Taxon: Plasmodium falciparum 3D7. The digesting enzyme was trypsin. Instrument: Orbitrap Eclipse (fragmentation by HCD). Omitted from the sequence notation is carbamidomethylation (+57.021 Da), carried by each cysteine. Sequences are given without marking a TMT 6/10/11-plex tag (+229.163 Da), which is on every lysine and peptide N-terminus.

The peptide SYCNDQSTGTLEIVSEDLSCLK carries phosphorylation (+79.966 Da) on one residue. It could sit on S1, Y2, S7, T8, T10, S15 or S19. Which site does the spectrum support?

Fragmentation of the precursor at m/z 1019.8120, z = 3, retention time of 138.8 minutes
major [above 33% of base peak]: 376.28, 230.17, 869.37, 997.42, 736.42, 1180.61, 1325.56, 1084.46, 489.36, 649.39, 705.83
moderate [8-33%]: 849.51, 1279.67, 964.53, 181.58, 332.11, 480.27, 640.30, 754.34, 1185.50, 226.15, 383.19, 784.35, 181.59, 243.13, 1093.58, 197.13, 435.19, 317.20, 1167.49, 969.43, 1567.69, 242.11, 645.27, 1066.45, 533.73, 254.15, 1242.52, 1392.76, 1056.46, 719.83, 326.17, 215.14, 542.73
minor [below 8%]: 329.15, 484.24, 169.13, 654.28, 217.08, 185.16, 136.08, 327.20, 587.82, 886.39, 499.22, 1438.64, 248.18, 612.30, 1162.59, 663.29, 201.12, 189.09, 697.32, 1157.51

A modification at T10 accounts for b(8) at 1185.50 and b(9) at 1242.52, whereas one at T8 does not. T10, not S7, is consistent with b(7) at 1084.46, b(8) at 1185.50 and b(9) at 1242.52. Checked against y(8) at 1180.61, y(9) at 1279.67 and y(10) at 1392.76: T10 fits, no fit for S15. SYCNDQSTGT[+79.9663]LEIVSEDLSCLK, with T10 as the site.

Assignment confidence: 0.99
Peak identities: 376.28 [y(1)]; 230.17 [whole tag]; 869.37 [b(5)]; 997.42 [b(6)]; 736.42 [y(4)]; 1180.61 [y(8)]; 1325.56 [b(10)-H3PO4]; 1084.46 [b(7)]; 489.36 [y(2)]; 649.39 [y(3)]; 849.51 [y(5)]; 1279.67 [y(9)]; 964.53 [y(6)]; 332.11 [internal-SED]; 480.27 [b(2)]; 640.30 [b(3)]; 754.34 [b(4)]; 1185.50 [b(8)]; 243.13 [internal-LE]; 1093.58 [y(7)]; 317.20 [b(1)]; 1167.49 [b(8)-H2O]; 969.43 [a(6)]; 1567.69 [b(12)-H3PO4]; 1066.45 [b(7)-H2O]; 1242.52 [b(9)]; 1392.76 [y(10)]; 1056.46 [a(7)]; 215.14 [internal-LE-CO]; 217.08 [internal-SE]; 136.08 [immonium Y]; 1438.64 [b(11)-H3PO4]; 612.30 [a(3)]; 1162.59 [y(8)-H2O]; 201.12 [internal-LS]; 189.09 [internal-ST]; 1157.51 [a(8)]